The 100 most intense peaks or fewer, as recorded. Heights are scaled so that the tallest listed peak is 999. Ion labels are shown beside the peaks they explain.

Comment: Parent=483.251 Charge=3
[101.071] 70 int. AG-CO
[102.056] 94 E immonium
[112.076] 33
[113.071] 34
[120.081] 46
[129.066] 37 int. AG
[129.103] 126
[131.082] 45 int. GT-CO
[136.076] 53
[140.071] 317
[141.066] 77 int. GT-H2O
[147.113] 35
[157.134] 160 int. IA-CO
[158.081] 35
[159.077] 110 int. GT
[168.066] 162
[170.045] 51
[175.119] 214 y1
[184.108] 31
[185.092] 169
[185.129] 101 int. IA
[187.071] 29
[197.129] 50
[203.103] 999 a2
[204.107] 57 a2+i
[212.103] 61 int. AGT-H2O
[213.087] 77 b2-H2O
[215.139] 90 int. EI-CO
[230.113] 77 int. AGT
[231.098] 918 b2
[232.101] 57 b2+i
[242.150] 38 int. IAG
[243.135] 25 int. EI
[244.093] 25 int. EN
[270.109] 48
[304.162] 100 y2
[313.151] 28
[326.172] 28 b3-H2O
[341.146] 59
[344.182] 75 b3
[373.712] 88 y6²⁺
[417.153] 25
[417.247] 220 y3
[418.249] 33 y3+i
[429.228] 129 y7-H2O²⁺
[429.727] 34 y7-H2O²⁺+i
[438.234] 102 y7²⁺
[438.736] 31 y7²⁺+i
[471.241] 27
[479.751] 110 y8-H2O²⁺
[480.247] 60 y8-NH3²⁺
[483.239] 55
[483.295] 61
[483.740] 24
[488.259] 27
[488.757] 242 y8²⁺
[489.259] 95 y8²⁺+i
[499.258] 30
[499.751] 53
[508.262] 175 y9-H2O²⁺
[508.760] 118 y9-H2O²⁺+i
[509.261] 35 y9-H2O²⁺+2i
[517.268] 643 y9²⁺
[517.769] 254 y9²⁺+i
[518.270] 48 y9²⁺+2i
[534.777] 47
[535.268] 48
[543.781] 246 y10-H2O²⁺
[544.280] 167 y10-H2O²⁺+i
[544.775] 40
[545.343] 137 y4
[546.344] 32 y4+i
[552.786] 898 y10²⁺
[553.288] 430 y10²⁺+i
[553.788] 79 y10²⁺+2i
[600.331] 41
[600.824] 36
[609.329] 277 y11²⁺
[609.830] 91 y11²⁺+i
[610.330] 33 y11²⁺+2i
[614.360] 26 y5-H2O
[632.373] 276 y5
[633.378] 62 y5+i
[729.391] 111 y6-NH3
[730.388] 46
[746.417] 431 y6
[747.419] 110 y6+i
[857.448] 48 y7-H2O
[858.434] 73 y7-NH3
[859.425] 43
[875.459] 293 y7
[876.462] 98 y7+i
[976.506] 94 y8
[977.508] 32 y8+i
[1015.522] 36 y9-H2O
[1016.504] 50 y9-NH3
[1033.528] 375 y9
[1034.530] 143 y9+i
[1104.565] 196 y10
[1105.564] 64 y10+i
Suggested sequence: TEIAGTENSKLER 0.99
Chemical formula: C59H102N18O24 | Monoisotopic mass: 1446.7314 Da | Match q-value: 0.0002 | Observed mass: 1446.731 Da

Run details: The sample under study is from Segatella baroniae B14. The sample: strain: B14; material: cells; medium: M2-B. The proteins underwent trypsin digestion. Which instrument and fragmentation? Q Exactive HF and HCD.